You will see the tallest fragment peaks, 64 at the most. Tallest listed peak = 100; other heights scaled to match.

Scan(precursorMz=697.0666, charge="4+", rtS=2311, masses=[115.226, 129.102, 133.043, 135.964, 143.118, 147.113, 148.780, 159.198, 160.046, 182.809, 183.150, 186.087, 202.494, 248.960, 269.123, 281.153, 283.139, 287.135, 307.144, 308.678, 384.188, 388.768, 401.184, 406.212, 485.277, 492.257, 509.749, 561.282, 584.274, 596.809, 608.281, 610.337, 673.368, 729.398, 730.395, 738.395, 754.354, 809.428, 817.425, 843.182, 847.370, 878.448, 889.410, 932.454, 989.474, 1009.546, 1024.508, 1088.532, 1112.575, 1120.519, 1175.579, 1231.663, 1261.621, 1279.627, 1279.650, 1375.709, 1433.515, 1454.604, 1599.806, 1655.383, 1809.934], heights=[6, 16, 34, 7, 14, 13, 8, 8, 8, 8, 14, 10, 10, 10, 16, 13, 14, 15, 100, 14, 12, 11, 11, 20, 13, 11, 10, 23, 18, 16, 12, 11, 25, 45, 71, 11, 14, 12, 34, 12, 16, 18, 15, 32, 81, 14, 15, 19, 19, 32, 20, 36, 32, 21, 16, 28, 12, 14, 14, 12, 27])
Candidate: [Carbamidomethyl]-IKDAMIC[Carbamidomethyl]AGASGVSSC[Carbamidomethyl]MGDSGGPLVC[Carbamidomethyl]K
Probability correct: 55%
Could also be: IK[Carbamidomethyl]DAMIC[Carbamidomethyl]AGASGVSSC[Carbamidomethyl]MGDSGGPLVC[Carbamidomethyl]K, probability 15%; IKD[Carbamidomethyl]AMIC[Carbamidomethyl]AGASGVSSC[Carbamidomethyl]MGDSGGPLVC[Carbamidomethyl]K, probability 5%; something unlisted, probability 25%
Precursor neutral mass: 2784.237 Da
Ions assigned for the first candidate:
307.144 → y2
989.474 → y10
730.395 → y7
729.398 → b6
133.043 → immonium C(cam)
817.425 → y8
932.454 → y9
1120.519 → y11
673.368 → y6
406.212 → y3
1088.532 → b10
129.102 → y1-18
287.135 → internal AGAS
308.678 → y5(2+)
143.118 → a1
1454.604 → y14
147.113 → y1
485.277 → b4
608.281 → b12-17(2+)

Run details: Protease: trypsin. These are HCD spectra.